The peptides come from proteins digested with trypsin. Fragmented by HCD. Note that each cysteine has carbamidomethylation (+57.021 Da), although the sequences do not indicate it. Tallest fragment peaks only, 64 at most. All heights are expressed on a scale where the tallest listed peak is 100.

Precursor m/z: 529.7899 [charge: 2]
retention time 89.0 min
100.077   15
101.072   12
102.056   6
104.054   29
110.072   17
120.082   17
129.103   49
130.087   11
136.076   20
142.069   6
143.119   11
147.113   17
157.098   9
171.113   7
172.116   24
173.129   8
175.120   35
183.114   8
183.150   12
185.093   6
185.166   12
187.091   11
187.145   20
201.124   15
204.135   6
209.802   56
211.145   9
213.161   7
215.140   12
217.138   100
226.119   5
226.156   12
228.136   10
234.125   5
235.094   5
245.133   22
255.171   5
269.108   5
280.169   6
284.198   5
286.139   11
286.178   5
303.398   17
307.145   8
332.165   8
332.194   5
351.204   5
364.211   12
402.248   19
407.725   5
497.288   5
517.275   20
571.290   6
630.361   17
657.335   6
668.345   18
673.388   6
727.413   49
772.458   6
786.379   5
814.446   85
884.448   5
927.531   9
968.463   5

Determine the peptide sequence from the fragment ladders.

Converting the precursor at m/z 529.7899 (2+) to neutral mass gives 1057.565 Da.

Starting from water plus a proton (19.018), the y series reads from the C-terminus:
y1 175.120: +156.102 = R
y3 402.248: +227.128 = a gap, perhaps A + R, or L/I + N, or Q + V
y4 517.275: +115.027 = D
y5 630.361: +113.086 = L/I
y6 727.413: +97.052 = P
y7 814.446: +87.033 = S
y8 927.531: +113.085 = L/I
Between the last y ion and the whole peptide (MH+): 131.04 = M

b ladder, read from the N-terminal end, beginning with a proton (1.007):
b2 245.133: +244.126 = a gap, perhaps F + P, or L/I + M
b3 332.165: +87.032 = S
b 657.335: +325.170 = an open gap
What remains between the final b ion and the whole peptide (MH+, less water)? 383.23 = an open gap

Together the steps give MLSPLD[gap 227.128]R, with each open stretch written as its mass. Read L as L or I.

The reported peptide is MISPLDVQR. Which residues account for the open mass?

227.128 Da is VQ, whose residues add up to 227.127.
Peptide mass: 1057.559 Da (calculated).

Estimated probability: 99%
Ions assigned: Q immonium 101.072, M immonium 104.054, internal SP-28 157.098, internal IS-28 173.129, y1 175.120, internal IS-18 183.114, internal PL-28 183.150, internal SP 185.093, internal IS 201.124, internal PL 211.145, a2 217.138, internal VQ 228.136, b2 245.133, b3 332.165, y6^2 364.211, y3 402.248, y7^2 407.725, y4 517.275, y5 630.361, b6 657.335, y6 727.413, y7 814.446, y8 927.531